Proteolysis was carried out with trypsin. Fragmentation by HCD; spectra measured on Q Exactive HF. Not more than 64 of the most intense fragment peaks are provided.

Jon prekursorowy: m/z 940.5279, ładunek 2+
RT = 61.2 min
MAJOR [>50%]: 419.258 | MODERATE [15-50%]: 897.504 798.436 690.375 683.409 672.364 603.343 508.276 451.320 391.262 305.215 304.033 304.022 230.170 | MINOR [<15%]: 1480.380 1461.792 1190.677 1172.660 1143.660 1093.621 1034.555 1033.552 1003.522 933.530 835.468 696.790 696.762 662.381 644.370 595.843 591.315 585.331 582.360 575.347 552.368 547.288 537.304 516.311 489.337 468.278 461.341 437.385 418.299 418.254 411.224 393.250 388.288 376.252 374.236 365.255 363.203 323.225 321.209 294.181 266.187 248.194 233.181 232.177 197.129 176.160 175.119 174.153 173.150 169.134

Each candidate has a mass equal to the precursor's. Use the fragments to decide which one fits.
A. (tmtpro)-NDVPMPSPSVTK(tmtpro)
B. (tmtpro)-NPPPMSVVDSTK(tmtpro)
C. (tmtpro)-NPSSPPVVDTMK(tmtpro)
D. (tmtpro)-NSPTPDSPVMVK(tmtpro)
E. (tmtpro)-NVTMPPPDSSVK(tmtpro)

C
b and y ions matched: 4 for A, 5 for B, 13 for C, 4 for D and 3 for E.

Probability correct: 0.99
What each peak is:
169.13 internal PV-CO
197.13 internal PV
294.18 internal PPV
305.22 intact tag
391.26 a1
393.25 internal PPVV
411.22 internal PVVD
419.26 b1
451.32 y1
508.28 internal PPVVD
516.31 b2
575.35 a3
582.36 y2
585.33 b3-H2O
595.84 y8++
603.34 b3
662.38 a4
672.36 b4-H2O
683.41 y3
690.38 b4
798.44 y4
897.50 y5
1093.62 y7
1172.66 y8-H2O
1190.68 y8
1461.79 y11